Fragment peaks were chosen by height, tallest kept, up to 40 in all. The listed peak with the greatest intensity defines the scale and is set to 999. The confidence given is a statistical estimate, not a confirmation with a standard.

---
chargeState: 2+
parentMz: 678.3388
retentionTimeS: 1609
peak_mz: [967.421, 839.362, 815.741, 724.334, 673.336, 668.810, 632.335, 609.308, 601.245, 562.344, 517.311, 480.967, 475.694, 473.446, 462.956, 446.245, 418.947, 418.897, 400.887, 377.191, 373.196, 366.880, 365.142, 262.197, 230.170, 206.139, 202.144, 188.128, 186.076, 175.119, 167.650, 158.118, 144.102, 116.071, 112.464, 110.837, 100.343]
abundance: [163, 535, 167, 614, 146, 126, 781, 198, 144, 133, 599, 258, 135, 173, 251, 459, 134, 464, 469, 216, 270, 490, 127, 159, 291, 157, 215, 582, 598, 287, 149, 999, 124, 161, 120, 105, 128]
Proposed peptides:
1) (tmt)-SEYN(deam)DQLTR (99%)
Intensity explained: 35%
Cleavages seen: 6 of 8
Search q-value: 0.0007
Measured neutral mass: 1354.663 Da
Ion assignments:
175.119  y1+
230.170  cleaved tag
446.245  b2+
517.311  y4+
609.308  b3+
632.335  y5+
724.334  b4+
839.362  b5+
967.421  b6+

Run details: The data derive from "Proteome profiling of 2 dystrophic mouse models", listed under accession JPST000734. The sample is from Mus musculus. The sample: strain: C57BL/6 background; material: tibialis anterior muscle; health: mixed: healthy and Duchenne muscular dystrophy models; time: 16 weeks of age; multiplexed genotypes: wild type, mdx, mdx52 (3 mice each); fraction: IEF fraction 04. Proteins were cut into peptides with trypsin. Fragmentation was carried out by HCD, with Q Exactive as the instrument.